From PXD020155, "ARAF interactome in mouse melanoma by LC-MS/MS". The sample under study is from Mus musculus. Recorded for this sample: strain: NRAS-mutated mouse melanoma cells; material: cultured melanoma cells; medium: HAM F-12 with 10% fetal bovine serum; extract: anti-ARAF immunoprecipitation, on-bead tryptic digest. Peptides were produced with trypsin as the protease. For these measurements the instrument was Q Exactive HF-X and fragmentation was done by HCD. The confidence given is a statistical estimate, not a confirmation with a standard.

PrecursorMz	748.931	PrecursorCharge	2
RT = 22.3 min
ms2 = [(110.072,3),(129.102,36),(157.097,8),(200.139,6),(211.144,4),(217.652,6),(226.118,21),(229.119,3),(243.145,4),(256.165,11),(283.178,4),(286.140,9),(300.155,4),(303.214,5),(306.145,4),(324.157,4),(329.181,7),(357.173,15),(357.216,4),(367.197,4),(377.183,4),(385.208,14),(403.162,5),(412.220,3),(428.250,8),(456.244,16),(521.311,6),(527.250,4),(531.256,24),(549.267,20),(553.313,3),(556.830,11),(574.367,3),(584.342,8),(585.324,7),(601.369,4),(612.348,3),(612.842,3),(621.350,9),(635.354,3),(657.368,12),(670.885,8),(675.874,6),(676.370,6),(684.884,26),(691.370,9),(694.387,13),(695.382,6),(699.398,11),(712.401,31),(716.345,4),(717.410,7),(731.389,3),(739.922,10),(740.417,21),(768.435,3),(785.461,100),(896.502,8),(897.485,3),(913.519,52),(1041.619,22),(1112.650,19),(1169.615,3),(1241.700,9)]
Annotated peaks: {"303.214": "y2", "574.367": "y5", "785.461": "y7", "913.519": "y8", "1041.619": "y9", "521.311": "y9++", "1112.650": "y10", "556.830": "y10++", "1241.700": "y11", "621.350": "y11++", "670.885": "y12++", "699.398": "y13++", "157.097": "b2", "256.165": "b3", "385.208": "b4", "456.244": "b5", "584.342": "b6", "712.401": "b7", "675.874": "b13++", "768.435": "y7-NH3", "896.502": "y8-NH3", "612.348": "y11-H2O++", "612.842": "y11-NH3++", "367.197": "b4-H2O", "694.387": "b7-H2O", "129.102": "a2", "428.250": "a5", "739.922": "prec-H2O++", "740.417": "prec-NH3++", "200.139": "AK internal", "226.118": "QP internal", "229.119": "VE internal", "286.140": "GVE internal", "300.155": "VEA internal", "329.181": "EAK internal", "676.370": "b13++ isotope"}
Ranked matches:
1. VGVEAKQPNSAIRK, almost certain
Modifications: none
Intensity explained: 72%
Cleavages seen: 10 of 13
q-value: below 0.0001
Organism: Mus musculus
Measured neutral mass: 1495.847 Da
Residues whose order the peaks leave open: P8-N9, S10-I12